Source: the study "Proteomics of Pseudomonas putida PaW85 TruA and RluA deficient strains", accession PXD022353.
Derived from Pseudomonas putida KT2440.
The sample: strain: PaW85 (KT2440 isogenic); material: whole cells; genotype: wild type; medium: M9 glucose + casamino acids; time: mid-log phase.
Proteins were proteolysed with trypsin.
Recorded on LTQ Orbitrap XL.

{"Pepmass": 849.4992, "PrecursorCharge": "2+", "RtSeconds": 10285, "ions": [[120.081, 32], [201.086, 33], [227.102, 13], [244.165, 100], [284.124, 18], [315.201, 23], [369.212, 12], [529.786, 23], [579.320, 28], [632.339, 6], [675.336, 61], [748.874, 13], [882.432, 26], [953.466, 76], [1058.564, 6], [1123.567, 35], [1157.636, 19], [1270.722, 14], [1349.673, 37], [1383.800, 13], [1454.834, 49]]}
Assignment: AIVDRQFVEVIIAPK
How sure: high
Modified residues: none; Elemental formula: C79H132N20O21; Theoretical neutral mass: 1696.9876 Da; Mass error: -2.2 ppm; Bonds covered: 5 of 14; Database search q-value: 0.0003; Organism: Pseudomonas putida; Observed mass: 1696.984 Da
Marked peaks:
244.165  y2
315.201  y3
1058.564  b9
529.786  b9²⁺
1157.636  b10
579.320  b10²⁺
1270.722  b11
1383.800  b12
1454.834  b13
120.081  F immonium